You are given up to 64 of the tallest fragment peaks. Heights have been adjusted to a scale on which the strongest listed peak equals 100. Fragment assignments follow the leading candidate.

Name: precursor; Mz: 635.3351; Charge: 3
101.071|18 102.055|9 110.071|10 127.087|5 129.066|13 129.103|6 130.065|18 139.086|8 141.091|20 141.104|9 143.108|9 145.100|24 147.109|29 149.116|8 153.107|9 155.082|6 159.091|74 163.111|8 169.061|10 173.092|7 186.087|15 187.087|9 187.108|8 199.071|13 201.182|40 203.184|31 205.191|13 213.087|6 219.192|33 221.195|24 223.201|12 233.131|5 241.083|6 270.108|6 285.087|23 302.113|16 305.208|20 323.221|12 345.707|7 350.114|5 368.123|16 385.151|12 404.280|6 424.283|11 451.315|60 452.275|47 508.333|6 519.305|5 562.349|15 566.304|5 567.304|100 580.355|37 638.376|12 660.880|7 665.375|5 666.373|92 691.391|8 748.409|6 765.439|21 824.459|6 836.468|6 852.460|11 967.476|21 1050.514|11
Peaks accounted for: [(567.304, "b2"), (666.373, "b3"), (159.091, "W immonium"), (451.315, "y1"), (452.275, "b1"), (580.355, "y2"), (765.439, "y4"), (967.476, "b5"), (305.208, "intact tag"), (101.071, "Q immonium"), (302.113, "int. WD"), (186.087, "int. GQ"), (562.349, "y2-18"), (129.066, "int. AG"), (638.376, "a3"), (852.460, "b4"), (1050.514, "b6-18"), (424.283, "a1"), (102.055, "E immonium"), (691.391, "y3-17"), (345.707, "y3-18^2"), (173.092, "int. TA"), (836.468, "y5"), (824.459, "a4"), (748.409, "y4-17"), (155.082, "int. TA-18")]
Proposed sequence: (itraq8)-FN(deam)VWDTAGQEK(itraq8)
Posterior probability: 99%
Modifications: an iTRAQ 8-plex tag on the N-terminus, deamidation on N2 and an iTRAQ 8-plex tag on K11
Monoisotopic mass: 1902.9937 Da
Explained intensity: 57%
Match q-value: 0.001
Precursor neutral mass: 1902.983 Da

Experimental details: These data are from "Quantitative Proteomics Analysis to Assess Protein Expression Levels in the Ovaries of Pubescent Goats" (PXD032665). Sample organism: Capra hircus. The peptides result from digestion with trypsin. Analysis was carried out on Q Exactive HF.